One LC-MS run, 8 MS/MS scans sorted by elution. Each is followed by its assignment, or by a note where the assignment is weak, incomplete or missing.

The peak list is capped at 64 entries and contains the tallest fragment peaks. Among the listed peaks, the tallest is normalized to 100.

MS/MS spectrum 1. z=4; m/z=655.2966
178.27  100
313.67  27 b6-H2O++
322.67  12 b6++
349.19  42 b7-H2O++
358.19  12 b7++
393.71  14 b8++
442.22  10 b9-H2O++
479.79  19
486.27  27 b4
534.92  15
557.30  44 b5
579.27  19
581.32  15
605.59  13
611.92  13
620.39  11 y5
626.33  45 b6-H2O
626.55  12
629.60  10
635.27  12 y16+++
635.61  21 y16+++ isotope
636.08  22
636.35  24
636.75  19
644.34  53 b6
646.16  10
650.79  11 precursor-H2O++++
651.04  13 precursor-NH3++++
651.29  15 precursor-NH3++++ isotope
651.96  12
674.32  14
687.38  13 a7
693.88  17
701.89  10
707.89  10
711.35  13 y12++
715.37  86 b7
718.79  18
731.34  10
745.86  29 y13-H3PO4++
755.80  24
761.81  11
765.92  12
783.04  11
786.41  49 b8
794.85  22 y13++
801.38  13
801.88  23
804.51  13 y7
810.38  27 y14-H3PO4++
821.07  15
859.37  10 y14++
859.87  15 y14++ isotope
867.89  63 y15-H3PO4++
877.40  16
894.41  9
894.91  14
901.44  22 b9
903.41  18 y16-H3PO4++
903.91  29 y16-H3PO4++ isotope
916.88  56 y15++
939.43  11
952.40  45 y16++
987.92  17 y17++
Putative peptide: RSLEASAADES[Phospho]DEDEEAIRLFGK - strong
PTMs: phosphorylation on S11
Source protein: Topoisomerase 1-associated factor 1 (TOF1, P53840)
Taxon: Saccharomyces cerevisiae

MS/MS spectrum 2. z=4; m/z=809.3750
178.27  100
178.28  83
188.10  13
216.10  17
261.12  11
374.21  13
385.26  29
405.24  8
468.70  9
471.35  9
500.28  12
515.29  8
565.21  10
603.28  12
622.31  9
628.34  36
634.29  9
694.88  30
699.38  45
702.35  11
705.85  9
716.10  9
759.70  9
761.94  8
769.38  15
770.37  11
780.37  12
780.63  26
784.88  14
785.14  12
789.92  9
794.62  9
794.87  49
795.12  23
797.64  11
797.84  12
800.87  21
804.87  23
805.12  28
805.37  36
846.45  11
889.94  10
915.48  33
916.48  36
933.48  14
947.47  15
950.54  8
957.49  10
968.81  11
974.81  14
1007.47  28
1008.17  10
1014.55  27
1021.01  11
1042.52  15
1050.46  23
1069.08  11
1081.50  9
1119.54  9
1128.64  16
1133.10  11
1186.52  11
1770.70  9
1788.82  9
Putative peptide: no reliable match

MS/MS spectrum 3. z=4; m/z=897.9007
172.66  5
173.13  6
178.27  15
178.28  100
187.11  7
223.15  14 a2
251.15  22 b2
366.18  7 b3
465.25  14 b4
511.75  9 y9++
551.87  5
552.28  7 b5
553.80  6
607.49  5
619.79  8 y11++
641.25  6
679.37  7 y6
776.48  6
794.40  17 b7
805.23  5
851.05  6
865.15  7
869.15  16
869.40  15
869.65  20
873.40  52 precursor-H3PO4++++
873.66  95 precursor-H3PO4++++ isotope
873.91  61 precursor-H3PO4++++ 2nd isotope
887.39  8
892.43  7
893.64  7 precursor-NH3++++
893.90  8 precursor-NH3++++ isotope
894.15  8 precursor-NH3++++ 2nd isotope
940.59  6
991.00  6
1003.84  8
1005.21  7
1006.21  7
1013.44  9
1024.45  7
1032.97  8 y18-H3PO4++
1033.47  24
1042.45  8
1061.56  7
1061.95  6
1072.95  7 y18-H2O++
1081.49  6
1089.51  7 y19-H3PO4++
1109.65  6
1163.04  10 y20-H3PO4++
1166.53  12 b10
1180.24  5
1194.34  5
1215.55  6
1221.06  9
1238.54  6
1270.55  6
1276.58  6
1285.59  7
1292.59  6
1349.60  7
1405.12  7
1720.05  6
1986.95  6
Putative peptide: HLDVSLEEQDFIPRPYES[Phospho]DSENNDTSKSTR - moderate or HLDVSLEEQDFIPRPYESDS[Phospho]ENNDTSKSTR - very weak
The doubt is over which residue is modified.
Source protein: ATP-dependent DNA helicase CHL1 (CHL1, P22516)
Taxon: Saccharomyces cerevisiae

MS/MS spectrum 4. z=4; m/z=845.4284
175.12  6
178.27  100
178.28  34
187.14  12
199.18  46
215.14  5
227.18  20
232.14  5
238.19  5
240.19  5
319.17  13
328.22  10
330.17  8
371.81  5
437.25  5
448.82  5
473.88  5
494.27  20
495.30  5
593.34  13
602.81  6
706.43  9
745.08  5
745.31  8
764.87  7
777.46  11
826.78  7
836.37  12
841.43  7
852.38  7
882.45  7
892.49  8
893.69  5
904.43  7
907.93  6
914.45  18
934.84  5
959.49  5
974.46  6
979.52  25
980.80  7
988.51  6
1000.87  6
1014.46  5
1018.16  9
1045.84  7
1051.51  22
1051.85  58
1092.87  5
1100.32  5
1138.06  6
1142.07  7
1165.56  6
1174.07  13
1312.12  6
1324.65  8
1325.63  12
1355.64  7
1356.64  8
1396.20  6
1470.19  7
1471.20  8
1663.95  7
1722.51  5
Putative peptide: unassigned

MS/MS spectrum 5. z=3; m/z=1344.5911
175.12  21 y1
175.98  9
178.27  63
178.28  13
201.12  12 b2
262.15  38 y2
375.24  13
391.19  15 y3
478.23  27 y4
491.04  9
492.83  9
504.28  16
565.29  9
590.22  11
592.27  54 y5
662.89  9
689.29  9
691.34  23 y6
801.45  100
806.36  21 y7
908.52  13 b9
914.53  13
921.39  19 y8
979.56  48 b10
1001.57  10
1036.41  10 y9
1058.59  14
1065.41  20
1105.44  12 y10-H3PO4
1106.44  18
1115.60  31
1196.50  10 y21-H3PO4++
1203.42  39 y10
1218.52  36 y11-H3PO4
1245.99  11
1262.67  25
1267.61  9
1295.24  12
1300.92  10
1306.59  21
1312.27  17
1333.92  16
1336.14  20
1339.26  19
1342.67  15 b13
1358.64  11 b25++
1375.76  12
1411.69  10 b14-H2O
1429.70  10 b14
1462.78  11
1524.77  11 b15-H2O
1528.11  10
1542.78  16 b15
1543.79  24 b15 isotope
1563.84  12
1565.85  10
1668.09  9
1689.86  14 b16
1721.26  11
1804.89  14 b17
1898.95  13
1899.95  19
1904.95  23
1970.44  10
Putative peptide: SLISLASHVASEM[Oxidation]SIFDVNNNNNNQLS[Phospho]DDDVNSESR - very strong
PTMs: oxidation on M13 and phosphorylation on S27
Source protein: Topoisomerase 1-associated factor 1 (TOF1, P53840)
Taxon: Saccharomyces cerevisiae

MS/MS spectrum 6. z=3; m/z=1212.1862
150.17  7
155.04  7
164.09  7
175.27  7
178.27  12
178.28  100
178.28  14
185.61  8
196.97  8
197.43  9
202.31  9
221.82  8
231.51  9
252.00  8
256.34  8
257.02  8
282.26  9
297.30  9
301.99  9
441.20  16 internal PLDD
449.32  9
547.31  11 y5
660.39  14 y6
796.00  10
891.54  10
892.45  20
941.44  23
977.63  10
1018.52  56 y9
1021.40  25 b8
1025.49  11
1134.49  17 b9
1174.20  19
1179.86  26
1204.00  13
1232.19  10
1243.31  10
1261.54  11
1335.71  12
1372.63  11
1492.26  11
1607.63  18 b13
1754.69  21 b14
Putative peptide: NFDTHENYIQDDDFPLDDAGT[Phospho]IGWDLGITEK - weak

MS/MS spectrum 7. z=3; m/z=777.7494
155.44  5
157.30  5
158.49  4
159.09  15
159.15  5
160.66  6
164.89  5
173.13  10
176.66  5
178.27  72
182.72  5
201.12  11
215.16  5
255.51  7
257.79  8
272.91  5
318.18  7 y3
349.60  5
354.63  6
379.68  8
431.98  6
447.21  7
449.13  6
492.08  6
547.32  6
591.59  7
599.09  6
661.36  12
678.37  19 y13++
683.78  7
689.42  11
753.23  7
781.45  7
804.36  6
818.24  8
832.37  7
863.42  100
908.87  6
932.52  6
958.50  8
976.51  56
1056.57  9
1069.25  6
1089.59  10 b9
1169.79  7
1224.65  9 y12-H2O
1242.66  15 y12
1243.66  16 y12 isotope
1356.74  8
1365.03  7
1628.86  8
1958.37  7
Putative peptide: YKISDIQQLVQDQGVQLGNGK - weak

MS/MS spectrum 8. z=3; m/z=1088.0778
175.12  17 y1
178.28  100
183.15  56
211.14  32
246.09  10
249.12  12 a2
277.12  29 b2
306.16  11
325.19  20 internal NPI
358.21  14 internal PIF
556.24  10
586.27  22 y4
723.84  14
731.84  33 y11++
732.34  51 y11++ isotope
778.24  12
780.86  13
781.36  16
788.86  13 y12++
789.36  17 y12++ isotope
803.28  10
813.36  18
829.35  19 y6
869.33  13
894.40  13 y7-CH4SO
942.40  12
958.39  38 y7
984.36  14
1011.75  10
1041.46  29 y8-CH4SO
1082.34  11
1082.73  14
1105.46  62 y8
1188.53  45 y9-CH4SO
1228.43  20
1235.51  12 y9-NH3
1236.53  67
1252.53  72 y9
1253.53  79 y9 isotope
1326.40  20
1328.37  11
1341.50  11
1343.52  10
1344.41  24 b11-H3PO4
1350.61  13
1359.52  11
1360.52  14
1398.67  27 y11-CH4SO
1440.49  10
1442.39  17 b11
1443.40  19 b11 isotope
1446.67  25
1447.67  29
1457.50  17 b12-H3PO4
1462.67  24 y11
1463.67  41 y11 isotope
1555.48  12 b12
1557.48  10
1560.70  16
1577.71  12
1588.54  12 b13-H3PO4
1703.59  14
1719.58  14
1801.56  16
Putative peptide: EFIS[Phospho]DS[Phospho]EDDEDLMNPIFFENETYM[Oxidation]R - strong
PTMs: phosphorylation on S4, phosphorylation on S6 and oxidation on M24
Source protein: Topoisomerase 1-associated factor 1 (TOF1, P53840)
Taxon: Saccharomyces cerevisiae

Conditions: This one is from Saccharomyces cerevisiae. Sample details: material: purified proteins (cohesin, Tof1-Csm3, Chl1); treatment: with Mrc1; extract: size exclusion chromatography crosslink enrichment; fraction: SEC fraction 7. Protein digestion was performed with trypsin. Acquisition was done on Orbitrap Fusion Lumos.